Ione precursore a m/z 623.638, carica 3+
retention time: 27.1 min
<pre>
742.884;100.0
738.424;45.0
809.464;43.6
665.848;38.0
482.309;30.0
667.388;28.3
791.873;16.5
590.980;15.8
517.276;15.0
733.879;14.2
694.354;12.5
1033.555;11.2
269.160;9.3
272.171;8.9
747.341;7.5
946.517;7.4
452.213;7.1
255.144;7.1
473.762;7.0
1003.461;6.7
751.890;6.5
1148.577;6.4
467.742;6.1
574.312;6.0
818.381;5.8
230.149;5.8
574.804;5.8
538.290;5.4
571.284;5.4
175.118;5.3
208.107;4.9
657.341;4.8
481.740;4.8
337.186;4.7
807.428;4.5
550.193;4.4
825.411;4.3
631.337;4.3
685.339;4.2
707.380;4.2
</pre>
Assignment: GTKPGS[+79.9663]LDSHAAGQPLPR
ID confidence: firm, 99%
Modified residues: phosphorylation on S6; Monoisotopic mass: 1867.8942 Da; Matched intensity: 81%; Bonds covered: 11 of 17; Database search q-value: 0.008; Residues the ladder does not order: G1-K3, P4-S6, G13-Q14, P15-L16
Peaks accounted for: y1 at 175.118, internal-TK at 230.149, y2-NH3 at 255.144, b3-H2O at 269.160, y2 at 272.171, y9++ at 473.762, b10-H3PO4++ at 481.740, y4 at 482.309, y10++ at 517.276, internal-PGS[+79.9663]LD at 550.193, precursor-H3PO4+++ at 590.980, y12++ at 631.337, y13-H3PO4++ at 665.848, y6 at 667.388, y14-H3PO4++ at 694.354, y7 at 738.424, y15-H3PO4++ at 742.884, y15++ at 791.873, y8 at 809.464, b9-H3PO4 at 825.411, y9 at 946.517, y10 at 1033.555, y11 at 1148.577

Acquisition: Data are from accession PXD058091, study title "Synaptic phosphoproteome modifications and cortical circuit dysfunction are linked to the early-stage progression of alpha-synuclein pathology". This one is from Mus musculus. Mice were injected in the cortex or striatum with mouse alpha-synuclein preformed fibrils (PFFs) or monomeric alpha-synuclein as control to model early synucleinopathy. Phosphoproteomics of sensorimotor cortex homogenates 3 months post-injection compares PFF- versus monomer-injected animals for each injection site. Experimental condition: strain: C57; material: sensorimotor cortex homogenate; treatment: monomeric alpha-synuclein (control); time: 3 months post-injection; extract: phosphopeptide enrichment (PolyMAC). Enzymatic digestion was performed using trypsin. Setup: Orbitrap Fusion Lumos, HCD.